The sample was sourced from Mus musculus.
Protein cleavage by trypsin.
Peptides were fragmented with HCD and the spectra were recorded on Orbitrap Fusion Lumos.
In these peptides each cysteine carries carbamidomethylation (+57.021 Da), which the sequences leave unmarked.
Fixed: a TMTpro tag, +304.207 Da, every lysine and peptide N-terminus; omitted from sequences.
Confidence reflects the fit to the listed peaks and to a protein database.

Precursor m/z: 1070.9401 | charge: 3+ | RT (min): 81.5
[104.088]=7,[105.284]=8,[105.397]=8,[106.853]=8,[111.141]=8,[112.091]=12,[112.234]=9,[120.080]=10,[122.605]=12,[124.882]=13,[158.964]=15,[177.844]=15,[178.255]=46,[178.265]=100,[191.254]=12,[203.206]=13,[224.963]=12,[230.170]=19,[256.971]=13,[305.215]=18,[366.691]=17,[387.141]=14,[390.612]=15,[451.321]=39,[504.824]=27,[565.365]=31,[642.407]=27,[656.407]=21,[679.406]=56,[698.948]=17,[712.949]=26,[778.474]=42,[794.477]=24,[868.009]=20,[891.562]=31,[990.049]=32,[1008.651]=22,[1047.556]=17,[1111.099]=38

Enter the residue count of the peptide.
Number of residues: 20.

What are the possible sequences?
#1 RKDGVFLYFEDNAGVIVNNK (99%)

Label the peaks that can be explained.
120.080: immonium F | 305.215: whole tag | 451.321: y1 | 504.824: b3^2 | 565.365: y2 | 656.407: b6^2 | 679.406: y3 | 712.949: b7^2 | 778.474: y4 | 794.477: b8^2 | 868.009: b9^2 | 891.562: y5 | 990.049: b11^2 | 1008.651: b3 | 1111.099: b14^2